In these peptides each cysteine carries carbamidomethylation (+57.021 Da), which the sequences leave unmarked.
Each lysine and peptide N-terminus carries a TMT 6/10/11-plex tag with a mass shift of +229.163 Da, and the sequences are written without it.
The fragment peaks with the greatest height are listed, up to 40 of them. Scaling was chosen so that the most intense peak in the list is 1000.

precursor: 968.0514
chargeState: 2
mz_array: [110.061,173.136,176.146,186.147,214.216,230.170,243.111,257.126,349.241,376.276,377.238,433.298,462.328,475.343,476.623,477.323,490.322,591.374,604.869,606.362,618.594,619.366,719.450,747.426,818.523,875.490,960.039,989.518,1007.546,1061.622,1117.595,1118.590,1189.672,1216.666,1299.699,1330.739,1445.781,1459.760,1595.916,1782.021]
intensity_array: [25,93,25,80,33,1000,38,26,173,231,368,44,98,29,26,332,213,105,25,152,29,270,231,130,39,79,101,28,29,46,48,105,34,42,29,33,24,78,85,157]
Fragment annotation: 230.170 is intact tag, 243.111 is int. QN, 257.126 is int. QQ, 349.241 is a1, 376.276 is y1, 377.238 is b1, 462.328 is a2, 477.323 is y2, 490.322 is b2, 591.374 is a3, 606.362 is y3, 619.366 is b3, 719.450 is y4, 747.426 is b4, 818.523 is y5, 875.490 is b5, 989.518 is b6, 1117.595 is b7, 1216.666 is b8, 1299.699 is y9-17, 1445.781 is y10
Proposed sequence: FLEQQNQVLETK [0.99]
Modified residues: only the fixed ones
Molecular formula: C81[13C]8H145N19[15N]2O26
Error: +0.2 ppm
Share of listed intensity explained: 77%
Order not fixed by the main ion series: none

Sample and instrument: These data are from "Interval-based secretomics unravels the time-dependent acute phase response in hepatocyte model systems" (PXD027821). Species: Homo sapiens. Experimental condition: material: secretome (cell culture supernatant). Protease used: trypsin. Instrument used: Q Exactive.